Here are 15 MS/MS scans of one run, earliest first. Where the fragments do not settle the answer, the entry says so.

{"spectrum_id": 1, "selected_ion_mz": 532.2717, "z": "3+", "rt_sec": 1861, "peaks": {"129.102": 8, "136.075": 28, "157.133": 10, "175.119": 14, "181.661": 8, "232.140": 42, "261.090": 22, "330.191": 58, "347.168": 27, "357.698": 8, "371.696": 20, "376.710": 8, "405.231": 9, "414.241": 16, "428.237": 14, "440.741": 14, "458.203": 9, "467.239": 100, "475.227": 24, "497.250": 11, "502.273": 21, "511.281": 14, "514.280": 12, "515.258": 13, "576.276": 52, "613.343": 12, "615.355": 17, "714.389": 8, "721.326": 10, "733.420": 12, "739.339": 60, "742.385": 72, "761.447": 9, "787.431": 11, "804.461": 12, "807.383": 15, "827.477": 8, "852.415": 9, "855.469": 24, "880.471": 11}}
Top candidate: unidentified

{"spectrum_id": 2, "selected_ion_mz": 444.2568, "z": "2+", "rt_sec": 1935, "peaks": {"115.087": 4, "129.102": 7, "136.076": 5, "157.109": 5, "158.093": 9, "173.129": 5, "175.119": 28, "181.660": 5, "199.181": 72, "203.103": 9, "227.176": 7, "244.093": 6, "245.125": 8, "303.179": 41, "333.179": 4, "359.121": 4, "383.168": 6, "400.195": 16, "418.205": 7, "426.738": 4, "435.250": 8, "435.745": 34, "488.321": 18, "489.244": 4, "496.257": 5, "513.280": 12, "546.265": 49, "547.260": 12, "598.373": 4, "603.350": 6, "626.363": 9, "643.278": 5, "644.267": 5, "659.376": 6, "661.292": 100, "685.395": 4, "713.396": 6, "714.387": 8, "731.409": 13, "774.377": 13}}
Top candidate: RTPATVSR, speculative, 25%; VGLK(+43.01)QGSR, speculative, 10%; anything else, fair, 65%
Identified fragments, taking the likeliest candidate: 157.109 y1-H2O, 158.093 y1-NH3, 175.119 y1, 245.125 y2-NH3, 435.250 prec-H2O 2+, 435.745 prec-NH3 2+, 626.363 b6, 685.395 a7, 713.396 b7, 714.387 y7-NH3, 731.409 y7

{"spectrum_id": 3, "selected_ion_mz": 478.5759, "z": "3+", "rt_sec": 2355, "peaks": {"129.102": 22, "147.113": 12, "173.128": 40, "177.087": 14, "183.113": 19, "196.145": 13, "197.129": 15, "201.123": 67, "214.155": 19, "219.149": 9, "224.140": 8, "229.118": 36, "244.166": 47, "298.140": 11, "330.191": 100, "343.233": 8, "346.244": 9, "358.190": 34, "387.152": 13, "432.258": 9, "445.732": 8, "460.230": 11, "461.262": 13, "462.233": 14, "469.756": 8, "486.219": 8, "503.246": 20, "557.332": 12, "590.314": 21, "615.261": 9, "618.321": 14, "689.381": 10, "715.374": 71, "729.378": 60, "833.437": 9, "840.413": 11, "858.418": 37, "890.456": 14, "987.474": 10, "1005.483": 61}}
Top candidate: LDSIN(+0.98)GGSVEDAKK, firm, 99%
Share of listed intensity explained: 33%
Backbone bonds with an ion: 8 of 13
Residues whose order the peaks leave open: L1-D2, S3-I4, G7-S8, E10-D11, A12-K13
Identified fragments: 129.102 y1-H2O, 147.113 y1, 201.123 a2, 229.118 b2, 298.140 b3-H2O, 346.244 y3, 445.732 y9 2+, 503.246 y10 2+, 590.314 y5, 689.381 y6, 833.437 y8, 890.456 y9, 987.474 y10-H2O, 1005.483 y10

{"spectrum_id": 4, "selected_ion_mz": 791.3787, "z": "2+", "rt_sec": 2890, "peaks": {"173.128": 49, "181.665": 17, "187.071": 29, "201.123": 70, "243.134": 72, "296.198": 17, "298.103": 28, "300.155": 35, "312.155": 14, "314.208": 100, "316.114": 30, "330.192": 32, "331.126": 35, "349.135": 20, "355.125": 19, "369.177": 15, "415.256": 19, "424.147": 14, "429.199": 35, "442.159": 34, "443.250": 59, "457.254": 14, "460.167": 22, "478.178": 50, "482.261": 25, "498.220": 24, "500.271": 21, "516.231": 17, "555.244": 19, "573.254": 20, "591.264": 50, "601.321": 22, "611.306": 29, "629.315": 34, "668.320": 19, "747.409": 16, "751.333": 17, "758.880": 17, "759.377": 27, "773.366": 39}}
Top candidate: QC(+57.02)QFM(+15.99)PTIGSTVVP as its M+1 isotope, tentative, 40%; anything else, tentative, 60%
Identified fragments: 296.198 y3-H2O, 314.208 y3, 415.256 y4, 758.880 prec-CH4SO 2+, 759.377 prec-CH4SO 2+ isotope

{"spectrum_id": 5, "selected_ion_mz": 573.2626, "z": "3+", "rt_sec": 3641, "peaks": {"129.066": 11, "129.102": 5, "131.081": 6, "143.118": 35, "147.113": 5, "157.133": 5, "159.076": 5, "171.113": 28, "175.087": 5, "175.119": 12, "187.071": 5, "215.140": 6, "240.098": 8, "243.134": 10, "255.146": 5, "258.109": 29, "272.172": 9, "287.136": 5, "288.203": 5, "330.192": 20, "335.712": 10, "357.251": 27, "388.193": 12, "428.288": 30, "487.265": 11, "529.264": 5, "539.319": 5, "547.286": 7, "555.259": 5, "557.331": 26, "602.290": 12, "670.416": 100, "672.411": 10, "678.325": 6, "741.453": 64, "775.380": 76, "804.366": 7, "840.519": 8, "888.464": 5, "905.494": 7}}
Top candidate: SAEQIQQEW(+15.99)DTNPR, tentative, 40%; anything else, tentative, 60%
Identified fragments: 131.081 a2, 159.076 b2, 175.119 y1, 255.146 y2-NH3, 272.172 y2, 487.265 y4, 529.264 b5, 602.290 y5, 804.366 y6

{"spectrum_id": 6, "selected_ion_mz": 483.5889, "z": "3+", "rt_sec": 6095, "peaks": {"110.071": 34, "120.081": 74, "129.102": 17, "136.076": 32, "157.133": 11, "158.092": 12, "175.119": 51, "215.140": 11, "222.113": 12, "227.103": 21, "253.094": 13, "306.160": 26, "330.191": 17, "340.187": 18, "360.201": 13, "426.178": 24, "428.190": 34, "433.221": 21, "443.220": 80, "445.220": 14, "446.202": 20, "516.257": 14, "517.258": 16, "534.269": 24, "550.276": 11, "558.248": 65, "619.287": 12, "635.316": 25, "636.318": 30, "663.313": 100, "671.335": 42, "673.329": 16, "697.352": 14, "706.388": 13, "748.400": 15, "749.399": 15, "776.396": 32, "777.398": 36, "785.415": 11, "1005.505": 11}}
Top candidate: IAPEIVEFW(+3.99)QGR, tentative, 40%; anything else, tentative, 60%
Identified fragments: 120.081 immonium F, 157.133 a2, 158.092 y1-NH3, 175.119 y1, 360.201 y3, 550.276 y4, 697.352 y5

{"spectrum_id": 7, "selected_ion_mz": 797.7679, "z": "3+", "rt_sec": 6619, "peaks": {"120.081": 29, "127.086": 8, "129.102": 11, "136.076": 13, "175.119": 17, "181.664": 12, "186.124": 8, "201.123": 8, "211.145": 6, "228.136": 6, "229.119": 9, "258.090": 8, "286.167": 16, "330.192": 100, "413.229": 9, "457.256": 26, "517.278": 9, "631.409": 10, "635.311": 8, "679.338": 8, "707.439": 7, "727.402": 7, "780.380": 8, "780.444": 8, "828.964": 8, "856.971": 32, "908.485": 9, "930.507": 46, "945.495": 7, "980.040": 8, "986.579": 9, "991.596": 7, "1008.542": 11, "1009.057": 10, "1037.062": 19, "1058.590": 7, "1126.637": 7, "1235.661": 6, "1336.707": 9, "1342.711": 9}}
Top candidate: LGFGGVFGSTTQLIVADRVEPAR as its M+1 isotope, good, 90%
Share of listed intensity explained: 32%
Backbone bonds with an ion: 7 of 22
Residues whose order the peaks leave open: L1-F3, G8-R18, V19-A22
Identified fragments: 120.081 immonium F, 175.119 y1, 286.167 y5 2+, 856.971 y16 2+, 930.507 y17 2+, 980.040 y18 2+, 1008.542 y19 2+, 1037.062 y20 2+

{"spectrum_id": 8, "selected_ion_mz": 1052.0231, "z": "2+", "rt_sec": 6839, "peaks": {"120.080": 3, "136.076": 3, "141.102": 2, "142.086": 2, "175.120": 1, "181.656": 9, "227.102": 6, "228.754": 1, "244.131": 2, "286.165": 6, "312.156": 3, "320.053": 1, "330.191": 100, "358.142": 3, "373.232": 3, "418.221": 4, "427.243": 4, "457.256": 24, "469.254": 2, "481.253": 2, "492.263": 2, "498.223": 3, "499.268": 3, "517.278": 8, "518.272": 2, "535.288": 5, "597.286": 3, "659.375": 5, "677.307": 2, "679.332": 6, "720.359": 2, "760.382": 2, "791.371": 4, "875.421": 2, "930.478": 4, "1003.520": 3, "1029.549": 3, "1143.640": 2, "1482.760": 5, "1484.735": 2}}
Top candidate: VYPEMPENLVAVVQDGWR as its M+1 isotope, good, 85%; anything else, speculative, 15%
Share of listed intensity explained: 9%
Backbone bonds with an ion: 6 of 17
Residues whose order the peaks leave open: V1-M5, P6-L9, A11-V12, V13-D15, G16-W17
Identified fragments: 136.076 immonium Y, 175.120 y1, 418.221 y3, 760.382 y6, 930.478 y8, 1029.549 y9, 1482.760 y13

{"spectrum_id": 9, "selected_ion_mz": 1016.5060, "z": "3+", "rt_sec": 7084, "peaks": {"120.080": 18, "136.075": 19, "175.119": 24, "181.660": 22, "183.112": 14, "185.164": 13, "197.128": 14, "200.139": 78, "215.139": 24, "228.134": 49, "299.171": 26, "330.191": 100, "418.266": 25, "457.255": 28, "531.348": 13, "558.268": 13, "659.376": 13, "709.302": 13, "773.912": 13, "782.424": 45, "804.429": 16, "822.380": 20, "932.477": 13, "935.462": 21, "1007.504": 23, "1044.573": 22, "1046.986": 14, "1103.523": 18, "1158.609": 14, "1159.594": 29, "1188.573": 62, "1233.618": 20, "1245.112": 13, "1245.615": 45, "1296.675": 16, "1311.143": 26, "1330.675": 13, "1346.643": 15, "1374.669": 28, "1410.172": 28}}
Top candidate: NLAGAMIGLLDDRDSSSPSDELEEITGIK as its M+1 isotope, good, 90%
Share of listed intensity explained: 44%
Backbone bonds with an ion: 10 of 28
Residues whose order the peaks leave open: N1-L2, G4-M6, G8-L9, D11-S17, S19-E24, T26-K29
Identified fragments: 200.139 a2, 228.134 b2, 299.171 b3, 418.266 y4, 531.348 y5, 558.268 b6, 1046.986 y19 2+, 1103.523 y20 2+, 1188.573 y22 2+, 1233.618 y11, 1245.112 y23 2+, 1245.615 y23 2+ isotope, 1330.675 y12, 1374.669 y26 2+, 1410.172 y27 2+

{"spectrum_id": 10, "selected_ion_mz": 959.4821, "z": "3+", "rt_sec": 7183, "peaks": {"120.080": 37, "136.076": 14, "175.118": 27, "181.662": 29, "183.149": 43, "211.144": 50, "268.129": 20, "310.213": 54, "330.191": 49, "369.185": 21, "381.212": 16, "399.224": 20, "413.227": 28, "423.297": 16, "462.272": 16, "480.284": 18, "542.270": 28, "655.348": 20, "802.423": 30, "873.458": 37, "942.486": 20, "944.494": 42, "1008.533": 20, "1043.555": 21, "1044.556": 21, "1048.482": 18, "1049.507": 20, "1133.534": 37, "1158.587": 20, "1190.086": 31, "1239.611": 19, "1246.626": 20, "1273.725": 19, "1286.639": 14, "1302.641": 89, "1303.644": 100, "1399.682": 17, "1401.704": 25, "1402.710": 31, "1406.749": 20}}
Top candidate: STPLVLGIGDN(+0.98)EMFVGSDVAAFIEHTR, good, 85%; STPLVLGIGDNEMFVGSDVAAFIEHTR as its M+1 isotope, speculative, 5%
Share of listed intensity explained: 76%
Backbone bonds with an ion: 15 of 26
Residues whose order the peaks leave open: S1-L4, G7-I8, G9-F14, G16-S17, H25-T26
Identified fragments, taking the likeliest candidate: 120.080 immonium F, 175.118 y1, 183.149 int PL-CO, 211.144 int PL, 268.129 b3-H2O, 310.213 int PLV, 381.212 b4-H2O, 399.224 b4, 413.227 y3, 423.297 int PLVL, 480.284 b5-H2O, 542.270 y4, 655.348 y5, 802.423 y6, 873.458 y7, 944.494 y8, 1043.555 y9, 1044.556 y9 isotope, 1048.482 y19 2+, 1133.534 y21 2+, 1158.587 y10, 1190.086 y22 2+, 1239.611 y23 2+, 1302.641 y12, 1303.644 y12 isotope, 1401.704 y13, 1402.710 y13 isotope

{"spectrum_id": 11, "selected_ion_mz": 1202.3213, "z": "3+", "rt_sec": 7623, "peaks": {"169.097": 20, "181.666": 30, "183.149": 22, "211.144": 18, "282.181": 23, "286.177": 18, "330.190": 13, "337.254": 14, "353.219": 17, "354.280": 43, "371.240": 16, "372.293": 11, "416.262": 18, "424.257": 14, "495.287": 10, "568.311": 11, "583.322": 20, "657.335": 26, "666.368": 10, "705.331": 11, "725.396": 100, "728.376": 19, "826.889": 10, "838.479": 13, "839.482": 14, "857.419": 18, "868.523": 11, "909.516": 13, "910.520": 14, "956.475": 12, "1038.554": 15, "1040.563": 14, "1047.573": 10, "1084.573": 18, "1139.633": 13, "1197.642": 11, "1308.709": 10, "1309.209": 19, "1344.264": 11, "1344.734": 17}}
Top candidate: VLDFTQNVAGPLAGQVLVDLGAEVIKVEAPGGEAAR as its M+1 isotope, good, 90%
Share of listed intensity explained: 27%
Backbone bonds with an ion: 9 of 35
Residues whose order the peaks leave open: V1-V8, G10-A13, G14-V24, P30-R36
Identified fragments: 282.181 int PLA, 657.335 y7, 728.376 y8, 857.419 y9, 956.475 y10, 1038.554 y21-NH3 2+, 1084.573 y11, 1139.633 y23 2+, 1197.642 y12, 1308.709 y27 2+, 1309.209 y27 2+ isotope, 1344.264 y28 2+

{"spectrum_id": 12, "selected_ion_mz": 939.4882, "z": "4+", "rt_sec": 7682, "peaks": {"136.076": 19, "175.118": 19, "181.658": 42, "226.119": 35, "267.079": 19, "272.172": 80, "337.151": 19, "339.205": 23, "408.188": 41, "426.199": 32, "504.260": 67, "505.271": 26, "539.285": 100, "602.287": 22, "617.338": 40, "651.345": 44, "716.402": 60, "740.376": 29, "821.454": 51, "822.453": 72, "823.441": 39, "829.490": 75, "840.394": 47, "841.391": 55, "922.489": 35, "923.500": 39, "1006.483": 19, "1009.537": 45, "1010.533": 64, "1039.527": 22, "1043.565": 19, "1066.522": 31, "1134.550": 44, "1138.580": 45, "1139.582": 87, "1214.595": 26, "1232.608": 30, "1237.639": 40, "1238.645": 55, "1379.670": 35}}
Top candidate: GTGVSSDVETTVVPQLLSEIDGVEGLEN(+0.98)VIVIGASNR, speculative, 30%; GTGVSSDVETTVVPQLLSEIDGVEGLENVIVIGASNR as its M+1 isotope, speculative, 20%; GTGVSSDVETTVVPQ(+0.98)LLSEIDGVEGLENVIVIGASNR, speculative, 10%; anything else, tentative, 40%
Identified fragments, taking the likeliest candidate: 175.118 y1, 504.260 y5, 617.338 y6, 716.402 y7, 829.490 y8, 1043.565 y10, 1214.595 b13-H2O, 1232.608 b13

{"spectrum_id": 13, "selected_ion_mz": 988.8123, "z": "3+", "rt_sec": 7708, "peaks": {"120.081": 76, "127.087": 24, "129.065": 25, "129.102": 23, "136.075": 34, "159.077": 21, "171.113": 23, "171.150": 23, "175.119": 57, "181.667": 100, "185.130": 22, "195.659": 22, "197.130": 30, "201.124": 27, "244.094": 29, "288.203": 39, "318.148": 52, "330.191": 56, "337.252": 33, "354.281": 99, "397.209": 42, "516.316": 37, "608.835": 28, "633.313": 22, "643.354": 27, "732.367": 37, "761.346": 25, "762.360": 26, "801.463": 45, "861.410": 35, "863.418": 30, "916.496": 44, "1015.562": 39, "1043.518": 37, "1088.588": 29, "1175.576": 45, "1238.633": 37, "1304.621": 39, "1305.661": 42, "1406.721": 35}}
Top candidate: VAM(+15.99)FPAVEPDDVSALTEC(+57.02)VDWVVERL as its M+1 isotope, good, 90%
Share of listed intensity explained: 38%
Backbone bonds with an ion: 12 of 25
Residues whose order the peaks leave open: V1-A2, F4-A6, P9-T16, W21-V22, V23-E24, R25-L26
Identified fragments: 120.081 immonium F, 171.113 b2, 288.203 y2, 318.148 b3, 397.209 int PAVE, 516.316 y4, 633.313 b6, 732.367 b7, 801.463 y6, 861.410 b8, 916.496 y7, 1015.562 y8, 1175.576 y9, 1304.621 y10

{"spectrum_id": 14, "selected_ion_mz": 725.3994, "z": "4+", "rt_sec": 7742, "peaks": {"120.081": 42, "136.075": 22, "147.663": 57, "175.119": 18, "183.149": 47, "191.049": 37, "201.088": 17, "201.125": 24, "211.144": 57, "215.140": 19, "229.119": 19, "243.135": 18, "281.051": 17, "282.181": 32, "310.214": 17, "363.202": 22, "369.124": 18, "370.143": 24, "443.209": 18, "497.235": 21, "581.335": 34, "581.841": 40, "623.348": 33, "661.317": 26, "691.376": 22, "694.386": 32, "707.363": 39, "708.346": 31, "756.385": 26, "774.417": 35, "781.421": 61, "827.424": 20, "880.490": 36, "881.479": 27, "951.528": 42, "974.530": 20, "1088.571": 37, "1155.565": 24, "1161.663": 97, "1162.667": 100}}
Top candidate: EAALEELAAQEVTAPLVPLAVSAFLTSR as its M+2 isotope, good, 90%
Share of listed intensity explained: 52%
Backbone bonds with an ion: 12 of 27
Residues whose order the peaks leave open: E1-A2, A3-L7, A9-E11, V12-V17, P18-L19, F24-L25, T26-S27
Identified fragments: 120.081 immonium F, 175.119 y1, 201.088 b2, 282.181 int APL, 310.214 int PLV, 363.202 y3, 581.335 y11 2+, 581.841 y11 2+ isotope, 623.348 y5, 694.386 y6, 756.385 b7, 781.421 y7, 827.424 b8, 880.490 y8, 951.528 y9, 1155.565 b11, 1161.663 y11, 1162.667 y11 isotope

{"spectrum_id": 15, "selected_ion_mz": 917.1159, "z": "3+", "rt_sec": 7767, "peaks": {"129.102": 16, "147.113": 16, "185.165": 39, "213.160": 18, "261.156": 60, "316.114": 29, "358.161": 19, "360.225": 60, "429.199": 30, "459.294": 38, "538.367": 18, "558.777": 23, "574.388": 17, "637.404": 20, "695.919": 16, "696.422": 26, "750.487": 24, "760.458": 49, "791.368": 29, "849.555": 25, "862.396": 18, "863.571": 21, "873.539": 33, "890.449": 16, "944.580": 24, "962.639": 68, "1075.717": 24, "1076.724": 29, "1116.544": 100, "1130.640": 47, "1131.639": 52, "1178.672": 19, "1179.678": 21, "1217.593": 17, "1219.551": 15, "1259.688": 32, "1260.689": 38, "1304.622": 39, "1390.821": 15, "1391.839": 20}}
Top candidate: SW(+3.99)DDVLAAIDEIISTPEVDAELSEK, speculative, 35%; anything else, fair, 65%
Identified fragments: 129.102 y1-H2O, 147.113 y1, 316.114 int DAE, 358.161 int IDE, 429.199 int AIDE, 558.777 y10 2+, 862.396 b8, 890.449 y8, 1116.544 y10, 1217.593 y11, 1219.551 b11, 1304.622 y12

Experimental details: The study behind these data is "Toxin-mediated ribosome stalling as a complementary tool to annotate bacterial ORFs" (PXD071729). Sample organism: Mycobacterium tuberculosis H37Rv. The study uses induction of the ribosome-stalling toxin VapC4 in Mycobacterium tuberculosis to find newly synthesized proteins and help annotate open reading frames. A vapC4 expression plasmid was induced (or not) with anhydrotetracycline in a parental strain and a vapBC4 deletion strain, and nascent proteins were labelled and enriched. The proteins were cleaved with trypsin. Acquisition was done on Orbitrap Eclipse.